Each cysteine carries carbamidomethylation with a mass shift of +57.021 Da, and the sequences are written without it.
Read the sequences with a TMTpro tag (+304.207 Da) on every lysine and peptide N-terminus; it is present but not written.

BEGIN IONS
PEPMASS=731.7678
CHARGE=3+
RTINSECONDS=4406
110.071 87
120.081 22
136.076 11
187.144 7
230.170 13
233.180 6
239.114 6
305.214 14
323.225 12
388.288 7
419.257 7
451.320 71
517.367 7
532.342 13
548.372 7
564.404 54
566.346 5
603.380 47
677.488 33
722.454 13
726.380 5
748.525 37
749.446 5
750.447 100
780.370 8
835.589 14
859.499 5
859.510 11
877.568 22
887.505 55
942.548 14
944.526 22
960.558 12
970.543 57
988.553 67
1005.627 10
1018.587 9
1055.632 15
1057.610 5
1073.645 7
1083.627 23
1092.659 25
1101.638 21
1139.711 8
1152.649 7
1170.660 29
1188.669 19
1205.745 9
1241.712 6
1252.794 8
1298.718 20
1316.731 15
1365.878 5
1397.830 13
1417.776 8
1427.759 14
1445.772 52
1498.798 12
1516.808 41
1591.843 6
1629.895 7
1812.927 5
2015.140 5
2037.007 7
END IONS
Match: NLAFHTLSQEALLK - 0.99
Modifications: only the fixed ones
Chemical formula: C88[13C]14H167N21[15N]4O27
Mass error: +0.1 ppm
Share of listed intensity explained: 81%
From protein: RCG57700, isoform CRA_a (Armh3, A6JHK3)
Position in protein: 670-683
Order taken from the database: none
Labelled peaks: 750.447 is b4, 110.071 is Imm-H, 451.320 is y1, 988.553 is b6, 970.543 is b6-H2O, 887.505 is b5, 564.404 is y2, 1445.772 is b10, 603.380 is b3, 1516.808 is b11, 748.525 is y4, 677.488 is y3, 1170.660 is b8-H2O, 1092.659 is y7, 1083.627 is b7-H2O, 877.568 is y5, 120.081 is Imm-F, 1101.638 is b7, 1298.718 is b9-H2O, 1188.669 is b8, 1316.731 is b9, 1427.759 is b10-H2O, 305.214 is cleaved tag, 532.342 is b2, 722.454 is a4, 1498.798 is b11-H2O, 960.558 is a6, 859.510 is a5, 1005.627 is y6, 1205.745 is y8, 1417.776 is a10, 419.257 is b1, 1629.895 is b12, 1073.645 is a7, 239.114 is int HT

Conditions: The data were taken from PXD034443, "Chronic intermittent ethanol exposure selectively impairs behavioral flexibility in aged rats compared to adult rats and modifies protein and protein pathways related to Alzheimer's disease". The origin of the sample is Rattus norvegicus. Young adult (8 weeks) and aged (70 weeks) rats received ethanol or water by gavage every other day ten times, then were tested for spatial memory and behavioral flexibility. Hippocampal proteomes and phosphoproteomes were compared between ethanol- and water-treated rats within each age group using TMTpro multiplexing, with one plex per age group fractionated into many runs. Conditions of this sample: material: hippocampus; time: young adult (8 weeks old at start); tmt mix: ethanol gavage and water gavage rats; fraction: 13. Digestion protease: trypsin. The measurements were made on Q Exactive HF.